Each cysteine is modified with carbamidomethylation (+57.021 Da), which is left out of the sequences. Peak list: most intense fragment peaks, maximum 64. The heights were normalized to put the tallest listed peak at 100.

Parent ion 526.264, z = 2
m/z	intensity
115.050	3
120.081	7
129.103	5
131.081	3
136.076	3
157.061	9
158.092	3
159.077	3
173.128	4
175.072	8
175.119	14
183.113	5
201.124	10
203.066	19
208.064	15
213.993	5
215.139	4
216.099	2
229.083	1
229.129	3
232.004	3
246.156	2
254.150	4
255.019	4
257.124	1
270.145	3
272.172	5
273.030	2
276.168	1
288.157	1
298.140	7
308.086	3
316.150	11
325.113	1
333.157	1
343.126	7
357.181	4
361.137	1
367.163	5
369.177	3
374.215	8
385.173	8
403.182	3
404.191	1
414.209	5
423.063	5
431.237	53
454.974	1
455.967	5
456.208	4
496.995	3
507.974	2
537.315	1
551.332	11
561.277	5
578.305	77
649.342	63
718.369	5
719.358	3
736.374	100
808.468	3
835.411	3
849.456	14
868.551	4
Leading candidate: SDLSAFGGAAR (confident, 99%)
Formula: C44H70N14O16
Calculated monoisotopic mass: 1050.5094 Da
Intensity explained: 78%
Source protein: BLOC-2 complex member HPS6 (HPS6, Q86YV9)
Species: Homo sapiens
Fragment assignments: 115.050 internal GG, 120.081 F immonium, 131.081 internal SA-CO, 158.092 y1-NH3, 159.077 internal SA, 173.128 internal LS-CO, 175.072 a2, 175.119 y1, 183.113 internal LS-H2O, 201.124 internal LS, 203.066 b2, 229.129 y2-NH3, 246.156 y2, 257.124 internal GGAA, 288.157 a3, 298.140 b3-H2O, 316.150 b3, 333.157 internal AFGG, 374.215 y4, 385.173 b4-H2O, 403.182 b4, 414.209 y5-NH3, 431.237 y5, 456.208 b5-H2O, 561.277 y6-NH3, 578.305 y6, 649.342 y7, 718.369 y8-H2O, 736.374 y8, 849.456 y9

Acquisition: The sample was sourced from Homo sapiens. The spectra were recorded with HCD fragmentation.